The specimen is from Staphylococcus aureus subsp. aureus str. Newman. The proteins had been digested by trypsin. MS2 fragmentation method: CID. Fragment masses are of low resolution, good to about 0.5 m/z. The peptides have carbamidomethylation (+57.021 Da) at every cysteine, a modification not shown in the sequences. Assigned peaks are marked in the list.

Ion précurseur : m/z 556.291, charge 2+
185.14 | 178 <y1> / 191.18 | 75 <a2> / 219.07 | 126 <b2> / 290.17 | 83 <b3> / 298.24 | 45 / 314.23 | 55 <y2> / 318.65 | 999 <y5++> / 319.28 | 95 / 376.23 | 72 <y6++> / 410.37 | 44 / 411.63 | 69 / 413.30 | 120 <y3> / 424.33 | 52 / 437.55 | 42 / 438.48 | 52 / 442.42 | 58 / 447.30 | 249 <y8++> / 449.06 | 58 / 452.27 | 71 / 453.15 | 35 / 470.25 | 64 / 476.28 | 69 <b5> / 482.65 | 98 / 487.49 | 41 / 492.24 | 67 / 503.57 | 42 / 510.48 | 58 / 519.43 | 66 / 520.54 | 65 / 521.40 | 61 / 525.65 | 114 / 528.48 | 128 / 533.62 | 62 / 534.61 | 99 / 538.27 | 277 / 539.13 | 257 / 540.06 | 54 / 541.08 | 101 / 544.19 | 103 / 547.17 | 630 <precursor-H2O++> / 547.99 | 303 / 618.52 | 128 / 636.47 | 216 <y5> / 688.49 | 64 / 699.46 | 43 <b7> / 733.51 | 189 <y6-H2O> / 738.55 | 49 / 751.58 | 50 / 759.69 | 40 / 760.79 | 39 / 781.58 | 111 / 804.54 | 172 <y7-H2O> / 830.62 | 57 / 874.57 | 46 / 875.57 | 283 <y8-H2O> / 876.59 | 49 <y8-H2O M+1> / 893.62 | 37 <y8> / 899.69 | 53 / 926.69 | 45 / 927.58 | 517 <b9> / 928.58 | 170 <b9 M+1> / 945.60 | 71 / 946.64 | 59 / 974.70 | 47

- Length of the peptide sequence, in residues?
  Residue count: 10.

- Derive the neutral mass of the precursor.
  1110.567 Da, calculated as (m/z − 1.00728) × 2.

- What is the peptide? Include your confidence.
  FAAADGR(+10)VER(+10) - 99%